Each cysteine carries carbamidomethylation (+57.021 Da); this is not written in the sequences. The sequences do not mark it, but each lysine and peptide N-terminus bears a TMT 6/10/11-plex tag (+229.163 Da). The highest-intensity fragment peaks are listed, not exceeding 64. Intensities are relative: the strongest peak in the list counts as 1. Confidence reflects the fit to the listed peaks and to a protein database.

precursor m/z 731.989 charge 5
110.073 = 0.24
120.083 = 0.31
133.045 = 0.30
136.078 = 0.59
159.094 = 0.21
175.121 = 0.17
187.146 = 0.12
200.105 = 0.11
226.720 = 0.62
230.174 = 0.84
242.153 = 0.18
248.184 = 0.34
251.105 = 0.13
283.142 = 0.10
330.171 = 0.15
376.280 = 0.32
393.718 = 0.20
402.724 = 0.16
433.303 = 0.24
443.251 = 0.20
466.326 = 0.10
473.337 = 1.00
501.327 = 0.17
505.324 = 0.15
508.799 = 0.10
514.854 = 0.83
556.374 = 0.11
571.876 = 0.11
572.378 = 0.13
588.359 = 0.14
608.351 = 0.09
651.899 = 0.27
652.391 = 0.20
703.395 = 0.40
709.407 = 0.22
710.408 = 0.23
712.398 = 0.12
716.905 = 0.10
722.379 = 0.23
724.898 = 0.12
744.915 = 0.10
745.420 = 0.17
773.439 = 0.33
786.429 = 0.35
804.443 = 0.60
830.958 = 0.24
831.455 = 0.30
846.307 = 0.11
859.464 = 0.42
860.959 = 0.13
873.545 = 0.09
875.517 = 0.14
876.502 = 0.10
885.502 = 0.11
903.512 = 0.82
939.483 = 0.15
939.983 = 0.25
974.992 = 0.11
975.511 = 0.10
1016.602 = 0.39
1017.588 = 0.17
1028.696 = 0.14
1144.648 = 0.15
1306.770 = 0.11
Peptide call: TGLSDTVLQATLDYACGN[Deamidated]GADCNPTKPK
Probability correct: 95%
Modified residues: deamidation on N18; Calculated mass: 3654.8478 Da; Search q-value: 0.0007; Precursor neutral mass: 3654.909 Da; Order not fixed by the main ion series: T1-L3, A10-Y14, T25-K26
Explained peaks: 133.045 is immonium C(cam) | 136.078 is immonium Y | 200.105 is int(QA) | 230.174 is intact tag | 242.153 is int(LQ) | 330.171 is int(TLD) | 376.280 is y1 | 466.326 is y4^2+ | 473.337 is y2 | 501.327 is b3 | 514.854 is y5^2+ | 556.374 is int(PTK) | 571.876 is y6^2+ | 572.378 is y6^2+ isotope | 588.359 is b4 | 651.899 is y7^2+ | 652.391 is y7^2+ isotope | 703.395 is b5 | 709.407 is y8^2+ | 744.915 is y9^2+ | 745.420 is y9^2+ isotope | 773.439 is y10^2+ | 786.429 is b6-H2O | 804.443 is b6 | 830.958 is y11^2+ | 831.455 is y11^2+ isotope | 859.464 is y12^2+ | 875.517 is a7 | 885.502 is b7-H2O | 903.512 is b7 | 939.483 is y13^2+ | 939.983 is y13^2+ isotope | 974.992 is y14^2+ | 1016.602 is b8 | 1017.588 is b8 isotope | 1028.696 is y5 | 1144.648 is b9

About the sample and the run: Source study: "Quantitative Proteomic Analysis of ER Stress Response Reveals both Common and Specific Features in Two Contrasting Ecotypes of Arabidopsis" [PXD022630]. The sample comes from Arabidopsis thaliana. Recorded for this sample: material: whole seedlings. The proteins had been digested by trypsin. Acquired on Q Exactive with HCD.